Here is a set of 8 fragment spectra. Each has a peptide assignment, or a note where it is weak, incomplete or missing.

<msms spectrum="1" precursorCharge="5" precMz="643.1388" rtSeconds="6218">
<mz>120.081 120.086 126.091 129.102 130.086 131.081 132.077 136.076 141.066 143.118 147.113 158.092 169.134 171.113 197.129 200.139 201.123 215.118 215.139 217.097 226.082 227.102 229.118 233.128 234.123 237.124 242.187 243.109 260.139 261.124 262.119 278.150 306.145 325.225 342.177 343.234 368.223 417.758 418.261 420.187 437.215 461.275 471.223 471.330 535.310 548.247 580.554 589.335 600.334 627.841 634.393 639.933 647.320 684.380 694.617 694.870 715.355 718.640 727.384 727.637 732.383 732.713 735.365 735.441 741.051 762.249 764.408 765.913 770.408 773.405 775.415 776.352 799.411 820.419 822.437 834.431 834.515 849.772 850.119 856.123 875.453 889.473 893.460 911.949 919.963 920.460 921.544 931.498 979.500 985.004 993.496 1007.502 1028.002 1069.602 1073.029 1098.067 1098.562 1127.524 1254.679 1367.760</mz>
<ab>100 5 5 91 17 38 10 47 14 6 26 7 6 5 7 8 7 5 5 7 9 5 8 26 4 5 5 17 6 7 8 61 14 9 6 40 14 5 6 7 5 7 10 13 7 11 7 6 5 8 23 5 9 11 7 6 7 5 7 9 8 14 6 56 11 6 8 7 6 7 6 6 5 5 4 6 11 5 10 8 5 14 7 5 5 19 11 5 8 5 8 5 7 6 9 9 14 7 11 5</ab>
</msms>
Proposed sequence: (cam)-TFNQVEIKPEMIGHYLGEFSVTYKPVK 0.70
Interpreted peaks:
| m/z | ion |
|---|---|
| 120.081 | imm(F) |
| 129.102 | y_1-H2O |
| 278.150 | a_2 |
| 735.441 | y_6 |
| 136.076 | imm(Y) |
| 343.234 | y_3 |
| 131.081 | a_1 |
| 147.113 | y_1 |
| 634.393 | y_5 |
| 130.086 | y_1-NH3 |
| 243.109 | internal NQ |
| 368.223 | y_6(2+) |
| 1098.562 | y_19(2+) iso1 |
| 732.713 | y_19(3+) iso1 |
| 306.145 | b_2 |
| 471.330 | y_4 |
| 921.544 | y_8 |
| 548.247 | b_4 |
| 684.380 | y_12(2+) |
| 1254.679 | y_11 |
| 834.515 | y_7 |
| 471.223 | internal NQVE |
| 1098.067 | y_19(2+) |
| 647.320 | b_5 |
| 325.225 | y_3-H2O |
| 732.383 | y_19(3+) |
| 979.500 | b_16(2+) |
| 229.118 | internal VE |
| 262.119 | internal FN |
| 627.841 | y_11(2+) |
| 765.913 | y_13(2+) |
| 461.275 | y_8(2+) |
| 197.129 | internal PV |
| 420.187 | b_3 |
| 201.123 | internal VT |
| 715.355 | b_18(3+) |
| 776.352 | b_6 |
| 169.134 | internal PV-CO |
| 342.177 | internal NQV |
| 143.118 | internal IG-CO |
| 1367.760 | y_12 |
| 931.498 | y_24(3+) |
| 242.187 | internal IK |
| 417.758 | y_7(2+) |
| 171.113 | internal IG |
| 227.102 | internal PE |
| 234.123 | internal FN-CO |

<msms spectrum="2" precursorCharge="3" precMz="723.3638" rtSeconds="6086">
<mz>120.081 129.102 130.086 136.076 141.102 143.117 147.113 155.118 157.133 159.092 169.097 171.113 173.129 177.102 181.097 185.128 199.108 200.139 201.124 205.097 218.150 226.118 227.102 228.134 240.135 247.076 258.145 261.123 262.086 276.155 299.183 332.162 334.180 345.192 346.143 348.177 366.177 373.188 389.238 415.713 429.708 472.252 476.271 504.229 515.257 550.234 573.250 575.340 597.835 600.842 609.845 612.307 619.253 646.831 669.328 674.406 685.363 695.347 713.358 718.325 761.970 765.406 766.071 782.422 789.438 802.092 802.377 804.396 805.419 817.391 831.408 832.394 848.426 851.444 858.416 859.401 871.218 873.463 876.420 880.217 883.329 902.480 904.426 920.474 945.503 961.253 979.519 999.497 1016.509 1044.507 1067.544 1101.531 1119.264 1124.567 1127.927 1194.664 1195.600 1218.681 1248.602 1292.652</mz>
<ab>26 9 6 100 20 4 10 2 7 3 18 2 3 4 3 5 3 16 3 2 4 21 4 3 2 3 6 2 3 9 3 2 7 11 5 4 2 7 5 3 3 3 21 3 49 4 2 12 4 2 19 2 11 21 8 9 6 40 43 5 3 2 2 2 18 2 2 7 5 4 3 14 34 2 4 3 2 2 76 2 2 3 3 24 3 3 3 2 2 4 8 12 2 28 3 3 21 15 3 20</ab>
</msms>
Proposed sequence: (carb)-VRTDPTYPAGFMDVVSIEK 0.85
Precursor mass error: +3.5 ppm
Explained intensity: 78%
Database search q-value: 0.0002
From protein: 40S ribosomal protein S4 (LOC113495374, A0A7E5VNH5)
Order not fixed by the main ion series: V1-R2, T3-D4
Interpreted peaks:
| m/z | ion |
|---|---|
| 136.076 | imm(Y) |
| 876.420 | b_7 |
| 515.257 | b_4 |
| 713.358 | b_6 |
| 695.347 | b_6-H2O |
| 848.426 | a_7 |
| 1124.567 | y_10 |
| 120.081 | imm(F) |
| 920.474 | y_8 |
| 646.831 | y_12(2+) |
| 476.271 | y_4 |
| 226.118 | internal PAG |
| 1195.600 | y_11 |
| 1292.652 | y_12 |
| 141.102 | internal PA-CO |
| 169.097 | internal PA |
| 789.438 | y_7 |
| 1101.531 | b_10 |
| 575.340 | y_5 |
| 619.253 | internal PAGFMD |
| 147.113 | y_1 |
| 276.155 | y_2 |
| 674.406 | y_6 |
| 129.102 | y_1-H2O |
| 1067.544 | y_9 |
| 373.188 | internal PAGF |
| 685.363 | a_6 |
| 130.086 | y_1-NH3 |
| 258.145 | y_2-H2O |
| 346.143 | internal MDV |
| 389.238 | y_3 |
| 348.177 | b_6-H2O(2+) |
| 1044.507 | b_9 |
| 177.102 | internal GF-CO |
| 858.416 | b_7-H2O |
| 1248.602 | b_11 |
| 429.708 | b_7-H2O(2+) |
| 299.183 | b_2 |
| 504.229 | internal PAGFM |
| 181.097 | internal PT-H2O |
| 201.124 | internal SI |
| 199.108 | internal PT |
| 173.129 | internal SI-CO |
| 247.076 | internal MD |
| 859.401 | b_7-NH3 |
| 171.113 | internal PT-CO |
| 1016.509 | a_9 |
| 261.123 | internal YP |
| 612.307 | b_5 |
| 332.162 | internal YPA |
| 205.097 | internal GF |

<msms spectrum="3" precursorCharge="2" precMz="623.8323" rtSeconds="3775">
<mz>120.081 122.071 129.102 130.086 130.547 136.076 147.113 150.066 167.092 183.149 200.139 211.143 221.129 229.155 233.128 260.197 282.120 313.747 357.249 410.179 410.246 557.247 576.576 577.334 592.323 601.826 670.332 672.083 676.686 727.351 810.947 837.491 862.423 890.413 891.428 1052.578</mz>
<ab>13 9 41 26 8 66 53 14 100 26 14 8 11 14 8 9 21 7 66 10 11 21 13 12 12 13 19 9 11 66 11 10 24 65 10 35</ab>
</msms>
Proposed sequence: (cam)-HSQFIGYPIK 0.45 or H(cam)SQFIGYPIK 0.45
Too few site-determining ions to place the modification firmly.
From protein: Heat shock protein 83 (LOC113496266, A0A7E5VSK5)
Interpreted peaks for the first candidate:
| m/z | ion |
|---|---|
| 167.092 | a_1 |
| 727.351 | b_6 |
| 357.249 | y_3 |
| 136.076 | imm(Y) |
| 890.413 | b_7 |
| 147.113 | y_1 |
| 129.102 | y_1-H2O |
| 1052.578 | y_9 |
| 183.149 | internal PI-CO |
| 130.086 | y_1-NH3 |
| 862.423 | a_7 |
| 282.120 | b_2 |
| 557.247 | b_4 |
| 670.332 | b_5 |
| 120.081 | imm(F) |
| 577.334 | y_5 |
| 410.179 | b_3 |
| 837.491 | y_7 |
| 260.197 | y_2 |
| 211.143 | internal PI |

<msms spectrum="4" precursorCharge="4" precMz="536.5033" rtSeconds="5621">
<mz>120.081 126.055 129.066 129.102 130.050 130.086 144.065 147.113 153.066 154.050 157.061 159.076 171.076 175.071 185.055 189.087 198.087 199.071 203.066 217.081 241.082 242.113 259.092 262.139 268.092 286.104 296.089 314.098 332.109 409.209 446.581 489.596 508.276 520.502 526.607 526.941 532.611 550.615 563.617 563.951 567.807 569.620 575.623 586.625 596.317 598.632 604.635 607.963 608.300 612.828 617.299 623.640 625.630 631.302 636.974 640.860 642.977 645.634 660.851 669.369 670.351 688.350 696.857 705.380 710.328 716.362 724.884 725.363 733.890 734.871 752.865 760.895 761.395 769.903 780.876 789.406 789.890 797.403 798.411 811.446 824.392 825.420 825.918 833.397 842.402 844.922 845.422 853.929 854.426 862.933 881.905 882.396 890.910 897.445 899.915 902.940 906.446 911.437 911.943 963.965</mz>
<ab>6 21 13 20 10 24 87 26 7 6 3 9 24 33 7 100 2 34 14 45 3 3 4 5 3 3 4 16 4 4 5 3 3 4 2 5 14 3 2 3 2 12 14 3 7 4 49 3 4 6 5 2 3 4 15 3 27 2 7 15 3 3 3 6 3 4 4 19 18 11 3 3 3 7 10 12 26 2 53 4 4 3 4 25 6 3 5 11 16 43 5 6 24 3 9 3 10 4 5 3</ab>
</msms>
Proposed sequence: DTDSEEEIRE(cam)AFRVFDK 0.70
Interpreted peaks:
| m/z | ion |
|---|---|
| 189.087 | a_2 |
| 798.411 | y_12(2+) |
| 604.635 | y_14(3+) |
| 217.081 | b_2 |
| 862.933 | y_13(2+) |
| 199.071 | b_2-H2O |
| 175.071 | internal DS-CO |
| 642.977 | y_15(3+) |
| 147.113 | y_1 |
| 130.086 | y_1-NH3 |
| 129.102 | y_1-H2O |
| 733.890 | y_11(2+) |
| 314.098 | b_3-H2O |
| 854.426 | y_13-NH3(2+) |
| 669.369 | y_10(2+) |
| 532.611 | y_12(3+) |
| 575.623 | y_13(3+) |
| 203.066 | internal DS |
| 789.406 | y_12-H2O(2+) |
| 853.929 | y_13-H2O(2+) |
| 906.446 | y_14(2+) |
| 660.851 | y_10-NH3(2+) |
| 185.055 | internal DS-H2O |
| 612.828 | y_9(2+) |
| 120.081 | imm(F) |
| 446.581 | y_10(3+) |
| 262.139 | y_2 |
| 332.109 | b_3 |
| 259.092 | internal EE |
| 724.884 | y_11-H2O(2+) |
| 409.209 | y_3 |
| 811.446 | y_6 |
| 241.082 | internal EE-H2O |
| 897.445 | y_14-H2O(2+) |
| 489.596 | y_11(3+) |
| 963.965 | y_15(2+) |
| 508.276 | y_4 |

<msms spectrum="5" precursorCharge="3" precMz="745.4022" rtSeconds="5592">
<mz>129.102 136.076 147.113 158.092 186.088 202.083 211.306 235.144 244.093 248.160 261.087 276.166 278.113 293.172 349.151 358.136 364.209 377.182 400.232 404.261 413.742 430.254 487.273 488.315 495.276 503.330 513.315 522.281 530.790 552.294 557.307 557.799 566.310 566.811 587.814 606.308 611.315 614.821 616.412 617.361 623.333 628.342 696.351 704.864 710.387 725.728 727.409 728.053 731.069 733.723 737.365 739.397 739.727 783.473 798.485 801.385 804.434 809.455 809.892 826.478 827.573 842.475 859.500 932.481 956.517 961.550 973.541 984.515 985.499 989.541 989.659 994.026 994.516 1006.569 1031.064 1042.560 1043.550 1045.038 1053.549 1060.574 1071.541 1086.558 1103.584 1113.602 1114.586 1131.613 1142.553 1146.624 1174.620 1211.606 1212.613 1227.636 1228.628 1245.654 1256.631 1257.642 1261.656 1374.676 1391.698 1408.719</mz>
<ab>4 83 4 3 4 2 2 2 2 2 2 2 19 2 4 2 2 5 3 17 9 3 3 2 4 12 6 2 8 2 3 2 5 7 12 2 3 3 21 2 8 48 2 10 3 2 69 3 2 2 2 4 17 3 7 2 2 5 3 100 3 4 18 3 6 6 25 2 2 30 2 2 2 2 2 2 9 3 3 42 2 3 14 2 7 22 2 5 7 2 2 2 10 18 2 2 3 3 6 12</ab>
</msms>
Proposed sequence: (carb)-SRIIDVVYNASNNELVRTK 0.75
Interpreted peaks:
| m/z | ion |
|---|---|
| 826.478 | b_7 |
| 136.076 | imm(Y) |
| 727.409 | b_6 |
| 628.342 | b_5 |
| 1060.574 | y_9 |
| 989.541 | b_8 |
| 973.541 | y_8 |
| 1131.613 | y_10 |
| 616.412 | y_5 |
| 278.113 | internal YN |
| 1245.654 | y_11 |
| 859.500 | y_7 |
| 404.261 | y_3 |
| 739.727 | precursor-NH3(3+) |
| 1103.584 | b_9 |
| 587.814 | b_10(2+) |
| 1408.719 | y_12 |
| 503.330 | y_4 |
| 1228.628 | y_11-NH3 |
| 704.864 | y_12(2+) |
| 413.742 | b_7(2+) |
| 1043.550 | y_9-NH3 |
| 530.790 | y_9(2+) |
| 623.333 | y_11(2+) |
| 798.485 | a_7 |
| 1114.586 | y_10-NH3 |
| 1174.620 | b_10 |
| 566.811 | y_10(2+) iso1 |
| 956.517 | y_8-NH3 |
| 513.315 | b_4 |
| 1391.698 | y_12-NH3 |
| 961.550 | a_8 |
| 1146.624 | a_10 |
| 809.455 | b_7-NH3 |
| 566.310 | y_10(2+) |
| 377.182 | internal VYN |
| 147.113 | y_1 |
| 495.276 | b_8(2+) |
| 842.475 | y_7-NH3 |
| 739.397 | precursor-H2O(3+) |
| 186.088 | internal NA |
| 129.102 | y_1-H2O |
| 349.151 | internal YNA |
| 158.092 | internal NA-CO |
| 809.892 | b_14(2+) |
| 611.315 | b_5-NH3 |
| 400.232 | b_3 |
| 710.387 | b_6-NH3 |
| 1261.656 | b_11 |
| 614.821 | y_11-NH3(2+) |
| 487.273 | y_8(2+) |
| 430.254 | y_7(2+) |
| 557.307 | y_10-H2O(2+) |
| 1086.558 | b_9-NH3 |
| 696.351 | y_12-NH3(2+) |
| 1227.636 | y_11-H2O |
| 248.160 | y_2 |
| 552.294 | b_9(2+) |
| 1042.560 | y_9-H2O |
| 364.209 | b_6(2+) |
| 985.499 | b_17-NH3(2+) |
| 1113.602 | y_10-H2O |
| 522.281 | y_9-NH3(2+) |
| 358.136 | internal NNE |
| 994.026 | b_17(2+) |
| 202.083 | internal SN |
| 557.799 | y_10-NH3(2+) |
| 244.093 | internal NE |
| 801.385 | b_14-NH3(2+) |

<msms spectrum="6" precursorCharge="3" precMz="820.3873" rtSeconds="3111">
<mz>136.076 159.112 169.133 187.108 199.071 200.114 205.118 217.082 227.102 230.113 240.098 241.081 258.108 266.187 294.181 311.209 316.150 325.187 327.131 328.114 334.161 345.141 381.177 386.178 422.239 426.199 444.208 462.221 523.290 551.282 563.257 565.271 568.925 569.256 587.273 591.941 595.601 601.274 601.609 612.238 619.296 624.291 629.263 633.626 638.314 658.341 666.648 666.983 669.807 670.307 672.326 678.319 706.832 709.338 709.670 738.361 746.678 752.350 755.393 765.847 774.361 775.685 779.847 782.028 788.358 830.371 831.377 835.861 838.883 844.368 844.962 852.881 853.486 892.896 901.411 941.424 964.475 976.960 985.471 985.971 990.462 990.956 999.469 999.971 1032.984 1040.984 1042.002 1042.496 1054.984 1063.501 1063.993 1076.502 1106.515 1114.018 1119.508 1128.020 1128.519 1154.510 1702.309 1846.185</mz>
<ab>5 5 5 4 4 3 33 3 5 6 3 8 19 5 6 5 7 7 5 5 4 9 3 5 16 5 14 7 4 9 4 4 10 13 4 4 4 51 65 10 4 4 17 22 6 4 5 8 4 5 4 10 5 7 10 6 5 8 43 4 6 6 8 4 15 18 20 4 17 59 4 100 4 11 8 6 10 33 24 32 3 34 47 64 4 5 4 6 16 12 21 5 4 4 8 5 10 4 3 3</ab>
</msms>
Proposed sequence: (carb)-RGEAGDKSERPEGYEPPVQESV 0.40
Interpreted peaks:
| m/z | ion |
|---|---|
| 852.881 | b_15(2+) |
| 999.971 | b_18(2+) iso1 |
| 844.368 | b_15-NH3(2+) |
| 999.469 | b_18(2+) |
| 755.393 | y_7 |
| 990.956 | b_18-NH3(2+) |
| 205.118 | y_2 |
| 258.108 | internal QE |
| 629.263 | b_6 |
| 1054.984 | b_19-NH3(2+) |
| 422.239 | internal PPVQ |
| 788.358 | b_14(2+) |
| 444.208 | y_4-H2O |
| 1063.501 | b_19(2+) |
| 892.896 | b_16-NH3(2+) |
| 1128.519 | b_20(2+) iso1 |
| 612.238 | b_6-NH3 |
| 678.319 | b_12(2+) |
| 551.282 | internal PPVQE |
| 345.141 | internal QES |
| 779.847 | b_14-NH3(2+) |
| 901.411 | b_16(2+) |
| 1119.508 | b_20-NH3(2+) |
| 325.187 | internal PVQ |
| 316.150 | y_3-H2O |
| 462.221 | y_4 |
| 941.424 | b_17-NH3(2+) |
| 638.314 | internal PPVQES |
| 294.181 | internal PPV |
| 230.113 | internal QE-CO |
| 738.361 | y_7-NH3 |
| 670.307 | b_12-NH3(2+) iso1 |
| 227.102 | internal PE |
| 1128.020 | b_20(2+) |
| 386.178 | b_3 |
| 706.832 | b_13(2+) |
| 327.131 | internal QES-H2O |
| 136.076 | imm(Y) |
| 199.071 | internal SE-H2O |
| 334.161 | y_3 |
| 187.108 | y_2-H2O |
| 669.807 | b_12-NH3(2+) |
| 658.341 | y_6 |
| 565.271 | b_10(2+) |
| 240.098 | internal QE-H2O |
| 200.114 | b_1 |
| 217.082 | internal SE |
| 990.462 | b_18-H2O(2+) |

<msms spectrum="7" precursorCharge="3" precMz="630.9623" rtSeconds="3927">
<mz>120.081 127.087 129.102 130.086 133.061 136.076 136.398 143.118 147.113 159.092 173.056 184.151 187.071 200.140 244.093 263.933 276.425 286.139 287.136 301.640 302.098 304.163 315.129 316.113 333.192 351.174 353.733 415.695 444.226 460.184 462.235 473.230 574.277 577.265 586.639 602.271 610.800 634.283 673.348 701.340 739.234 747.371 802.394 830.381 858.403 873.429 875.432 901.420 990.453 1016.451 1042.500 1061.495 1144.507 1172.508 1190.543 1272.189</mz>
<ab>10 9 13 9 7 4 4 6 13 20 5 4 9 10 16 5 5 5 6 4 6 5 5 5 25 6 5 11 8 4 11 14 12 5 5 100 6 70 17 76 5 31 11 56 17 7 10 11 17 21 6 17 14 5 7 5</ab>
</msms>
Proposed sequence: (cam)-RMGAEVEADQLGDEWK 0.60 or RM(cam)GAEVEADQLGDEWK 0.05
Too few site-determining ions to place the modification firmly.
Interpreted peaks for the first candidate:
| m/z | ion |
|---|---|
| 602.271 | b_5 |
| 701.340 | b_6 |
| 634.283 | y_5 |
| 830.381 | b_7 |
| 747.371 | y_6 |
| 333.192 | y_2 |
| 1016.451 | b_9 |
| 159.092 | imm(W) |
| 1061.495 | y_9 |
| 990.453 | y_8 |
| 858.403 | y_7-NH3 |
| 673.348 | a_6 |
| 244.093 | internal DQ |
| 473.230 | b_4 |
| 1144.507 | b_10 |
| 147.113 | y_1 |
| 129.102 | y_1-H2O |
| 574.277 | a_5 |
| 415.695 | b_7(2+) |
| 901.420 | b_8 |
| 802.394 | a_7 |
| 462.235 | y_3 |
| 875.432 | y_7 |
| 130.086 | y_1-NH3 |
| 187.071 | internal AD |
| 444.226 | y_3-H2O |
| 1190.543 | y_10 |
| 873.429 | a_8 |
| 302.098 | internal GDE |
| 351.174 | b_6(2+) |
| 173.056 | internal GD |
| 315.129 | internal ADQ |
| 316.113 | internal EAD |
| 286.139 | internal LGD |
| 577.265 | y_4 |
| 301.640 | b_5(2+) |

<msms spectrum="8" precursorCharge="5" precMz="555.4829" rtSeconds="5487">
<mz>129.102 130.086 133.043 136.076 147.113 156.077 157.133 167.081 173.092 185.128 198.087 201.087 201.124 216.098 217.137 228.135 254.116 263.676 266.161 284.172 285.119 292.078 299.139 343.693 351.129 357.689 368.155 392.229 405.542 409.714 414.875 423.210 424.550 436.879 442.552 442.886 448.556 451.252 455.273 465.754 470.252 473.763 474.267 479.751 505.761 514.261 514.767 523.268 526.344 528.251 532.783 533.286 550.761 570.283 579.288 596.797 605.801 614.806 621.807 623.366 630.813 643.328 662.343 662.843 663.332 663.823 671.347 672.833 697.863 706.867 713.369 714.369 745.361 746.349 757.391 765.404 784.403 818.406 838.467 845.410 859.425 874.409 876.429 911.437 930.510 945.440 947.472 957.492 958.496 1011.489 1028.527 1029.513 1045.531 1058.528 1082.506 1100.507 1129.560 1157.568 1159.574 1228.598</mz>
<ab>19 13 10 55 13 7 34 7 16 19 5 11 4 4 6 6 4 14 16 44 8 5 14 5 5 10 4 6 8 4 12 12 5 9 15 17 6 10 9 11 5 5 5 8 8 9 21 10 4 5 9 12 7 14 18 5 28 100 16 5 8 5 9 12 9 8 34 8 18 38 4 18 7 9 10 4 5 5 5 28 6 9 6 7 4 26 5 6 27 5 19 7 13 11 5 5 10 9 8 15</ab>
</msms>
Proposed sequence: VQRAVC(cam)MLSNTTAIAEAW(diox)ARLDHK 0.80
Interpreted peaks:
| m/z | ion |
|---|---|
| 614.806 | y_10(2+) |
| 284.172 | y_2 |
| 706.867 | y_12(2+) |
| 671.347 | y_11(2+) |
| 157.133 | internal AI-CO |
| 605.801 | y_10-H2O(2+) |
| 845.410 | b_7 |
| 958.496 | b_8 |
| 514.767 | y_8(2+) |
| 129.102 | y_1-H2O |
| 1028.527 | y_8 |
| 185.128 | internal AI |
| 714.369 | b_6 |
| 697.863 | y_12-H2O(2+) |
| 579.288 | y_9(2+) |
| 621.807 | b_11-H2O(2+) |
| 173.092 | internal TA |
| 266.161 | y_2-H2O |
| 1228.598 | y_10 |
| 570.283 | y_9-H2O(2+) |
| 130.086 | y_1-NH3 |
| 147.113 | y_1 |
| 1045.531 | b_9 |
| 423.210 | b_7(2+) |
| 662.843 | y_11-H2O(2+) iso1 |
| 201.087 | internal AE |
| 357.689 | b_6(2+) |
| 133.043 | imm(C(cam)) |
| 757.391 | y_13(2+) |
| 523.268 | b_9(2+) |
| 455.273 | b_4 |
| 1157.568 | y_9 |
| 662.343 | y_11-H2O(2+) |
| 514.261 | b_9-H2O(2+) |
| 1159.574 | b_10 |
| 505.761 | y_8-H2O(2+) |
| 479.751 | b_8(2+) |
| 630.813 | b_11(2+) |
| 957.492 | y_7 |
| 228.135 | b_2 |
| 876.429 | b_23(3+) |
| 198.087 | internal NT-H2O |
| 292.078 | internal C(cam)M |
| 216.098 | internal NT |
| 201.124 | internal LS |

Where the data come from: Species: Trichoplusia ni. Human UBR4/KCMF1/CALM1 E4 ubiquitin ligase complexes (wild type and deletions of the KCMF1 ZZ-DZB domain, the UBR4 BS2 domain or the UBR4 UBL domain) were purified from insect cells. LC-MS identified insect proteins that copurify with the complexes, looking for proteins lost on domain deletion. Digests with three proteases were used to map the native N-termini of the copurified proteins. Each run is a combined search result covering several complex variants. The sample: strain: High Five cells; material: purified recombinant human UBR4/KCMF1/CALM1 complex with copurified insect proteins; extract: HisTrap affinity and size-exclusion purification. The protein sample was treated with trypsin for digestion. MS/MS on Orbitrap Exploris 480, fragmentation by HCD.